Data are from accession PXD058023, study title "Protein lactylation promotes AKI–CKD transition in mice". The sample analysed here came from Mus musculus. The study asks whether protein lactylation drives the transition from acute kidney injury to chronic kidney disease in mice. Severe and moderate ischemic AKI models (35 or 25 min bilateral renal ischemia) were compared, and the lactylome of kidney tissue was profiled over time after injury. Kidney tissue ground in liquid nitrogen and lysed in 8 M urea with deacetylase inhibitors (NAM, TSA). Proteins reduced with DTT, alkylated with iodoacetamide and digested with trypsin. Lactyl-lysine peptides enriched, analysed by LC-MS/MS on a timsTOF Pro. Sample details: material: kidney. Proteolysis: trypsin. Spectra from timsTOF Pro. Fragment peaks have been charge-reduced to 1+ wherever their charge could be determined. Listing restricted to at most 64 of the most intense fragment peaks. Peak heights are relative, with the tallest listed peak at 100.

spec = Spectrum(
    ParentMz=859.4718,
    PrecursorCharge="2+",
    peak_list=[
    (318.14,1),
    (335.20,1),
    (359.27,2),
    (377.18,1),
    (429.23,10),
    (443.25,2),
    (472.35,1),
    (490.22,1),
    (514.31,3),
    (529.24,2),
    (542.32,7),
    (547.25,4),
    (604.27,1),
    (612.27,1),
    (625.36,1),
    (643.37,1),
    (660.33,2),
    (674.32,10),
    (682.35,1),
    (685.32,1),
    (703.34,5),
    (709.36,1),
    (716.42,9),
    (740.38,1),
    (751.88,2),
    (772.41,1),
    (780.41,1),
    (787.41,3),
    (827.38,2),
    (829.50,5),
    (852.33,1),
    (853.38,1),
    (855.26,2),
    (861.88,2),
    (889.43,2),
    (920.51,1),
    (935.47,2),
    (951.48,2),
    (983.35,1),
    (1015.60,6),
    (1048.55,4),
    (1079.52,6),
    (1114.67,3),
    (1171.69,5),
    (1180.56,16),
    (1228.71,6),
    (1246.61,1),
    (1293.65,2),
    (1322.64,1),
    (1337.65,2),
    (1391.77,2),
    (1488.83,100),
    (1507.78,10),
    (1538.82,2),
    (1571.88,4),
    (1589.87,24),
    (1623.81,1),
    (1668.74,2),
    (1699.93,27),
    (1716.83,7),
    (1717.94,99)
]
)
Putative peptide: GATPYGGVK[+58.0055]LEDLIVK
How sure: medium
Neutral mass: 1716.929 Da
Annotation:
318.14	internal PYG
359.27	y3
377.18	internal YGGV
429.23	internal K[+58.0055]LE
472.35	y4
490.22	b5
529.24	b6-H2O
547.25	b6
604.27	b7
685.32	b8-H2O
703.34	b8
716.42	y6
829.50	y7
889.43	b9
1015.60	y8
1114.67	y9
1171.69	y10
1228.71	y11
1246.61	b12
1391.77	y12
1488.83	y13
1571.88	y14-H2O
1589.87	y14
1717.94	prec